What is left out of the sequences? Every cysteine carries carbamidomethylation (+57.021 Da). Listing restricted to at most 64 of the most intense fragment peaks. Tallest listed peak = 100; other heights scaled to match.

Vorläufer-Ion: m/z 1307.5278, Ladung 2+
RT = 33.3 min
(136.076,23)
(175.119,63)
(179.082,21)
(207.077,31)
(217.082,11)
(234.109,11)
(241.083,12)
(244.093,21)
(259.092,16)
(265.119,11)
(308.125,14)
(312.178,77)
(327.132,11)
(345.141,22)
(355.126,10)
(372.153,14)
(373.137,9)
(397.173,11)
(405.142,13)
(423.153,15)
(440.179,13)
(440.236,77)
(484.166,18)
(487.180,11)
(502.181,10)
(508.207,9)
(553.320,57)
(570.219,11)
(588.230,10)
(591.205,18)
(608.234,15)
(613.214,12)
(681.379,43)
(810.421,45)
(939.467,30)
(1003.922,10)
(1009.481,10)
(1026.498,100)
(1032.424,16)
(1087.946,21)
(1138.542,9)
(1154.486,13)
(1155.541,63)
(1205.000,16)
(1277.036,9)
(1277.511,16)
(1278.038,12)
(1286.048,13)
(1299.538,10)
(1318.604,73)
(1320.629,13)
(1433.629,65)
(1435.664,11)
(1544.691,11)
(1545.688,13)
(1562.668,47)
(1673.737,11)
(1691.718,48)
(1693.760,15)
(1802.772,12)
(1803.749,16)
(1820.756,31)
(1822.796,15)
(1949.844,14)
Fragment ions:
y8 1026.498
y2 312.178
y3 440.236
y10 1318.604
y11 1433.629
y1 175.119
y9 1155.541
y4 553.320
y13 1691.718
y12 1562.668
y6 810.421
y5 681.379
y14 1820.756
b1 207.077
y7 939.467
immonium Y 136.076
internal TDQ 345.141
y18-NH3(2+) 1087.946
a1 179.082
internal DQ 244.093
b5-NH3 591.205
internal EE 259.092
y17(2+) 1032.424
b3 423.153
b5 608.234
internal QGGE 372.153
b2 308.125
b3-H2O 405.142
internal EE-H2O 241.083
internal TD 217.082
internal TDQ-H2O 327.132
y16(2+) 1003.922
internal GGEE 373.137
First choice: (carb)-YTDQGGEEEEDYESEEQLQHR (very strong, 99%)
Mods: carbamylation on the N-terminus | Monoisotopic mass: 2613.0375 Da | Bonds covered: 19 of 20 | From protein: Ubiquinone biosynthesis protein COQ9, mitochondrial (COQ9, O75208) | Position in protein: 82-102 | Stretches of unproven order: G6-E7

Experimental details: The sample material stems from Homo sapiens. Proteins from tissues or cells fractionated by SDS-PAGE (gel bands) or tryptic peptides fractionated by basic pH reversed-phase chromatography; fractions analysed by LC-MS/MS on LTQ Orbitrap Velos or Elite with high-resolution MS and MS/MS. The sample: clinical group: histologically normal; time: adult; material: monocytes; extract: basic reversed-phase peptide fractionation; method: basic reversed-phase fractionation, LTQ Orbitrap Elite; fraction: 02. Digestion was done with trypsin. Ions fragmented via HCD.